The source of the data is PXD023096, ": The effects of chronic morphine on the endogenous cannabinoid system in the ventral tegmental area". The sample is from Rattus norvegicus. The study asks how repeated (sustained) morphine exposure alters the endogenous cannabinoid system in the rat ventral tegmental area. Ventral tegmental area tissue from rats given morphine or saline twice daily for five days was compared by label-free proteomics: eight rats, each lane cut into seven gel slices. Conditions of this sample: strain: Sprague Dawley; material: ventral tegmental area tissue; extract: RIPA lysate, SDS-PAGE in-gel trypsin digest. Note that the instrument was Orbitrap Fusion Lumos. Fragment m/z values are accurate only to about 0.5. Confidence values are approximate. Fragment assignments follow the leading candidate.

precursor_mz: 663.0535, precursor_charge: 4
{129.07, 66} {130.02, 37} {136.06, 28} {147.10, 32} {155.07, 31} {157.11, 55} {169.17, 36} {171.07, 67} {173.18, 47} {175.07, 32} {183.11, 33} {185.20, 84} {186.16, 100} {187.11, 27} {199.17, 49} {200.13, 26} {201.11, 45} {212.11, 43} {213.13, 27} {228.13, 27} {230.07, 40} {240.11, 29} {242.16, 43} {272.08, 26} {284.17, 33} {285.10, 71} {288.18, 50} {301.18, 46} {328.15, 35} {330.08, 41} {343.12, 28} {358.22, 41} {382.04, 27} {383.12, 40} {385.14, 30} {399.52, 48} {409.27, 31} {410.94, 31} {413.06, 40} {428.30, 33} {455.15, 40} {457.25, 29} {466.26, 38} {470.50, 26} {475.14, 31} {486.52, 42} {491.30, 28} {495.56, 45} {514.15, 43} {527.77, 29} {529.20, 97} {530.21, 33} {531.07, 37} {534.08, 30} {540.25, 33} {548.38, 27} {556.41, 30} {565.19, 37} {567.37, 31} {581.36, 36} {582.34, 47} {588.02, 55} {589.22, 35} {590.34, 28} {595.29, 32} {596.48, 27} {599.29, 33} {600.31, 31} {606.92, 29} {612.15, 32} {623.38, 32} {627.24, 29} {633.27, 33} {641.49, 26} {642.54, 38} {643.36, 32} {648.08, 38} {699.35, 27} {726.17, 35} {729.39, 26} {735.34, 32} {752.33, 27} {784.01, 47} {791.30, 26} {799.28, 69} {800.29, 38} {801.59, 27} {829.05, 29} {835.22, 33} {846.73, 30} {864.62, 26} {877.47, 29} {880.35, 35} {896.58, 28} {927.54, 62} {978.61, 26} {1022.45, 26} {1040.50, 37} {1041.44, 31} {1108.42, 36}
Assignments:
b1	171.07
y18++ or y9-H3PO4	1040.50
y2	328.15
b12++ or y15+++	599.29
b2	284.17
y1	147.10
y14+++	556.41
Proposed peptide: [Acetyl]-KLGGDGSPTQVDVSQFGSFKEDT[Phospho]K - likely or K[Acetyl]LGGDGSPTQVDVSQFGSFKEDT[Phospho]K - long shot
Too few site-determining ions to place the modification firmly.
Neutral mass: 2648.185 Da